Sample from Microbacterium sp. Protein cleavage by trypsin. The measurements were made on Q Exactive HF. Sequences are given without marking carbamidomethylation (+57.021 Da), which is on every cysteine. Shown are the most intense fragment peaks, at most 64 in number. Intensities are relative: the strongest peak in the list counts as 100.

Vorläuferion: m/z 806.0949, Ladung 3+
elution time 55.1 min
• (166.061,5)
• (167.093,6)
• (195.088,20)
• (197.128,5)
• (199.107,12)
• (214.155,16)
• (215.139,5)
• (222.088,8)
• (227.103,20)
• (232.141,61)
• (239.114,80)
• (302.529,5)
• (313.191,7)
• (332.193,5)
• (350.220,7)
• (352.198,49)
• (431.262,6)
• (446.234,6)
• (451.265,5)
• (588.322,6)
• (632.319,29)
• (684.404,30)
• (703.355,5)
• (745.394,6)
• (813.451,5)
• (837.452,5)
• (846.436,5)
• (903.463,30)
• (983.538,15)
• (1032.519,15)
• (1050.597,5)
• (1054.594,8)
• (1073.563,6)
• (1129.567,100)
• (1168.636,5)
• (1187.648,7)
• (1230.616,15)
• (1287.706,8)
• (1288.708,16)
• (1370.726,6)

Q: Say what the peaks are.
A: y2 +GR (232.141); y4 +VD (446.234); y5 +W (632.319); y6 +I (745.394); y7 +T (846.436); y8 +G (903.463); y9 +E (1032.519); y10 +P (1129.567); y11 +T (1230.616); b2 +TH (239.114); b3 +L (352.198); b4 +V (451.265); b5 +H (588.322); b6 +D (703.355); b9 +KLE (1073.563); b11 +LT (1287.706); b7-H2O (813.451); b10-H2O (1168.636); int. LT-H2O (197.128); int. TP (199.107); int. LT (215.139); int. PE (227.103); int. HLV (350.220)

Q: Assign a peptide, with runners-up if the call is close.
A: {"THLVHDKLELTPEGTIWVDGR": "99%"}
Probably mixed in: QIAMNAGLEPGVVANK/2 at m/z 806.43, with y3 (332.193); y4 (431.262); y7 (684.404); y11 (1054.594)